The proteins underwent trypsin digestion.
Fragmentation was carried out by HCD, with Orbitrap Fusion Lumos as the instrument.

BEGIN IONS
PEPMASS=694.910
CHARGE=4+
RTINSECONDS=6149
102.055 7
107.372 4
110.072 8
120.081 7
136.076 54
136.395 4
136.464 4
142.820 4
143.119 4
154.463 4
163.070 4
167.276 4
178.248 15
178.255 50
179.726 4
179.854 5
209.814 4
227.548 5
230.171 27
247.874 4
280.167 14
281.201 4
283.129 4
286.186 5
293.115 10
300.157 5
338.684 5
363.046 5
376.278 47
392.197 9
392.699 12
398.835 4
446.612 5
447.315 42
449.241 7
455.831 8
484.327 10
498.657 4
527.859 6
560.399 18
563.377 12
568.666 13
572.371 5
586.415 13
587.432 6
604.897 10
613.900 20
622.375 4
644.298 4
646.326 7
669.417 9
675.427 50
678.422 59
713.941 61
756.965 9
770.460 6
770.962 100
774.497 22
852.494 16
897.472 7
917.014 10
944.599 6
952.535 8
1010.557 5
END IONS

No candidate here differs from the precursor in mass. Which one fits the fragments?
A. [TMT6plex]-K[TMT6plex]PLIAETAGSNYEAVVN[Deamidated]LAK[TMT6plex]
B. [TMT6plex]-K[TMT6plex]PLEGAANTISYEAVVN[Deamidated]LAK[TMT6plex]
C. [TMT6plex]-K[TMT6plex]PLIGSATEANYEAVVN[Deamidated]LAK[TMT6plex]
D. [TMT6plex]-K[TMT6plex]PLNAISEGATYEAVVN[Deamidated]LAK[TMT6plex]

Selected: C, [TMT6plex]-K[TMT6plex]PLIGSATEANYEAVVN[Deamidated]LAK[TMT6plex]. Totals of matched b and y ions: 13 for A, 11 for B, 17 for C and 11 for D.

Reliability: 99%
Annotation: 102.055: immonium E | 136.076: immonium Y | 230.171: tag ion | 293.115: internal-YE | 300.157: internal-EAV | 376.278: y_1 | 447.315: y_2 | 455.831: b_4(2+) | 527.859: b_6(2+) | 560.399: y_3 | 563.377: b_7(2+) | 587.432: b_1 | 604.897: b_8-H2O(2+) | 613.900: b_8(2+) | 669.417: b_9-H2O(2+) | 675.427: y_4 | 678.422: b_9(2+) | 713.941: b_10(2+) | 770.962: b_11(2+) | 774.497: y_5 | 852.494: b_12(2+) | 917.014: b_13(2+) | 944.599: y_7 | 952.535: b_14(2+)